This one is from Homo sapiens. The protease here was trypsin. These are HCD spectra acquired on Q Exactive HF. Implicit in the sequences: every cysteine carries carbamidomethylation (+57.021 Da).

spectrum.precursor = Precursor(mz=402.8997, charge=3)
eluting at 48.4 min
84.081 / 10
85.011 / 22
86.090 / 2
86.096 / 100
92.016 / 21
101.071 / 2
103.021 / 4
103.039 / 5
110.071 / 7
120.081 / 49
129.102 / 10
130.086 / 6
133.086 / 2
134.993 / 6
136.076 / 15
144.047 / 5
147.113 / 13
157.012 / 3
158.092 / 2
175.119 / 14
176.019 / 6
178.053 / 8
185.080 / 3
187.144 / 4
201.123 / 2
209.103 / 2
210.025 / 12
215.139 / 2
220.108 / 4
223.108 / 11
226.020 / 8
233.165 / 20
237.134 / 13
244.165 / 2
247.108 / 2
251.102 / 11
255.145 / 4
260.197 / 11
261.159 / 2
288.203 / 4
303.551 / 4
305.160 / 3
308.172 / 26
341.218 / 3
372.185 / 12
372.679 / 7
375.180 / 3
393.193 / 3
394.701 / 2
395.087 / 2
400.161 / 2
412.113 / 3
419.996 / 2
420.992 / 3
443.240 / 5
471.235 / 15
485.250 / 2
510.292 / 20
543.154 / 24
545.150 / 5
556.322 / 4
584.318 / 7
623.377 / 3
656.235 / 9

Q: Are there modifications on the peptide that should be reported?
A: No modification to report.

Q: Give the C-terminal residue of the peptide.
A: Lysine, K.

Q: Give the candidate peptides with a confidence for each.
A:
- VHAYIISYLK: 99%

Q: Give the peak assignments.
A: 84.081: K-NH3 immonium, 86.096: L/I immonium, 110.071: H immonium, 129.102: y1-H2O, 130.086: y1-NH3, 136.076: Y immonium, 147.113: y1, 237.134: b2, 260.197: y2, 308.172: b3, 443.240: a4, 471.235: b4, 485.250: internal HAYI, 510.292: y4, 556.322: a5, 584.318: b5, 623.377: y5

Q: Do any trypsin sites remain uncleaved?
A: No site was missed.